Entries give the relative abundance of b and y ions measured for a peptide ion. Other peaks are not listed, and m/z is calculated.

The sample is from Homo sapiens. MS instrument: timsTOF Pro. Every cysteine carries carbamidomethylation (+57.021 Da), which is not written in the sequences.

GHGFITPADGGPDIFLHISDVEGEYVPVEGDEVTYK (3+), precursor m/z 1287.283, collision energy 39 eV
510.292(0.524) = y4
613.309(1.000) = b6
710.362(0.623) = b7
1074.031(0.475) = b21^2
1136.547(0.287) = y10
1362.651(0.451) = b26^2
1624.270(0.771) = y30^2

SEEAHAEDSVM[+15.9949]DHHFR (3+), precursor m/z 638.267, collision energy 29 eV
217.082(0.359) = b2
298.656(0.362) = y4^2
322.187(0.284) = y2
346.124(1.000) = b3
356.170(0.409) = y5^2
377.654(0.209) = b7^2
417.162(0.253) = b4
429.687(0.468) = y6^2
459.246(0.515) = y3
478.683(0.393) = b9^2
479.222(0.237) = y7^2
522.738(0.318) = y8^2
528.217(0.231) = b10^2
554.221(0.231) = b5
580.251(0.259) = y9^2
596.305(0.390) = y4
601.735(0.198) = b11^2
625.258(0.270) = b6
644.772(0.237) = y10^2
680.291(0.309) = y11^2
711.332(0.245) = y5
727.778(0.251) = b13^2
748.820(0.385) = y12^2
754.300(0.382) = b7
784.339(0.270) = y13^2
796.308(0.298) = b14^2
848.860(0.270) = y14^2
858.368(0.256) = y6
869.327(0.332) = b8
869.842(0.173) = b15^2
956.359(0.123) = b9
1055.428(0.184) = b10
1159.495(0.178) = y9
1202.463(0.356) = b11
1317.490(0.061) = b12

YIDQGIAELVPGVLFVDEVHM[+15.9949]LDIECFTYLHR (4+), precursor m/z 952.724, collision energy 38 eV
277.155(0.647) = b2
392.182(0.524) = b3
520.240(0.514) = b4
577.262(0.771) = b5
689.373(0.952) = y5
690.346(0.105) = b6
761.383(0.638) = b7
836.441(0.190) = y6
890.425(1.000) = b8
996.472(0.543) = y7
1003.509(0.800) = b9
1047.475(0.390) = y16^2
1102.578(0.457) = b10
1125.515(0.267) = y8
1170.543(0.962) = y18^2
1305.130(0.524) = y21^2
1353.626(0.562) = y10
1353.656(0.086) = y22^2

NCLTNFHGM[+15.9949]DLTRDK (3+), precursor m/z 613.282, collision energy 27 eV
275.081(0.663) = b2
388.165(0.421) = b3
476.232(0.326) = y8^2
489.213(0.264) = b4
519.289(0.427) = y4
544.761(0.966) = y9^2
618.296(0.641) = y10^2
632.373(0.326) = y5
675.317(0.607) = y11^2
725.841(0.264) = y12^2
782.383(1.000) = y13^2
862.398(0.551) = y14^2
951.456(0.191) = y8

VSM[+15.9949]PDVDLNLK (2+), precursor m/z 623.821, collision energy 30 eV
334.143(0.586) = b3
487.324(0.497) = y4
546.223(0.461) = b5
602.351(0.408) = y5
701.419(0.580) = y6
816.446(0.905) = y7
873.402(0.396) = b8
913.499(1.000) = y8
1060.534(0.539) = y9

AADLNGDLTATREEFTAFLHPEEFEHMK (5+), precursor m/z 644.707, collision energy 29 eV
258.108(0.756) = b3
278.153(0.625) = y2
415.212(0.438) = y3
485.235(0.807) = b5
523.734(0.597) = y8^2
542.257(0.801) = b6
592.264(0.358) = y9^2
648.806(0.619) = y10^2
657.284(1.000) = b7
691.323(0.125) = y5
722.340(0.455) = y11^2
757.858(0.585) = y12^2
770.368(0.324) = b8
820.366(0.506) = y6
853.405(0.642) = b16^2
881.917(0.449) = y14^2
949.408(0.483) = y7
962.458(0.562) = b18^2
1046.461(0.699) = y8

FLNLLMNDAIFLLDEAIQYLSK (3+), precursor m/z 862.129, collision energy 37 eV
261.160(1.000) = b2
375.203(0.107) = b3
488.287(0.534) = b4
510.292(0.579) = y4
601.371(0.540) = b5
638.351(0.180) = y5
646.858(0.562) = y11^2
720.393(0.702) = y12^2
732.411(0.399) = b6
751.435(0.506) = y6
822.472(0.365) = y7
951.515(0.348) = y8
1032.518(0.466) = b9
1066.542(0.348) = y9
1145.602(0.427) = b10
1162.614(0.208) = y20^2
1179.626(0.287) = y10
1292.671(0.489) = b11
1292.710(0.281) = y11

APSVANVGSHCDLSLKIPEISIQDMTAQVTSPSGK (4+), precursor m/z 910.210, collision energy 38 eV
256.129(0.444) = b3
338.187(0.053) = y7^2
355.198(0.367) = b4
388.219(1.000) = y4
437.735(0.546) = y9^2
475.251(0.256) = y5
488.259(0.483) = y10^2
540.278(0.551) = b6
576.299(0.797) = y6
598.262(0.444) = b12^2
675.322(0.541) = y13^2
675.367(0.324) = y7
698.320(0.266) = b14^2
775.380(0.614) = y15^2
803.426(0.870) = y8
818.909(0.493) = b16^2
874.463(0.338) = y9
875.451(0.338) = b17^2
896.443(0.043) = y17^2
944.970(0.411) = y18^2
975.511(0.043) = y10
988.499(0.440) = b19^2
1001.512(0.208) = y19^2
1045.041(0.541) = b20^2
1080.489(0.526) = b11
1088.557(0.643) = b21^2
1106.551(0.391) = y11
1145.099(0.217) = b22^2
1195.516(0.203) = b12
1221.578(0.512) = y12
1266.642(0.097) = b24^2

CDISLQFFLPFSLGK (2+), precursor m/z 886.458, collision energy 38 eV
276.065(1.000) = b2
317.218(0.319) = y3
389.149(0.438) = b3
404.250(0.243) = y4
476.181(0.797) = b4
551.319(0.226) = y5
589.265(0.186) = b5
648.372(0.940) = y6
717.324(0.282) = b6
761.456(0.186) = y7
864.392(0.319) = b7
908.524(0.186) = y8
1011.460(0.189) = b8
1055.592(0.306) = y9
1124.544(0.272) = b9
1183.651(0.179) = y10
1221.597(0.179) = b10
1296.735(0.120) = y11
1383.767(0.093) = y12
1496.851(0.030) = y13

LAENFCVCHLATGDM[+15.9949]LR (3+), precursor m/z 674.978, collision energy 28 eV
314.171(0.773) = b3
354.671(0.552) = y6^2
428.214(0.640) = b4
435.238(0.424) = y3
550.265(0.349) = y4
566.239(0.378) = b9^2
575.282(0.308) = b5
595.276(0.738) = y10^2
607.287(0.512) = y5
622.781(0.622) = b10^2
644.810(0.988) = y11^2
658.300(0.186) = b11^2
708.334(0.843) = y6
724.826(1.000) = y12^2
779.372(0.360) = y7
798.360(0.302) = y13^2
834.381(0.424) = b7
855.381(0.604) = y14^2
892.456(0.488) = y8
919.903(0.465) = y15^2
955.421(0.756) = y16^2
1029.515(0.180) = y9
1131.471(0.297) = b9
1189.545(0.448) = y10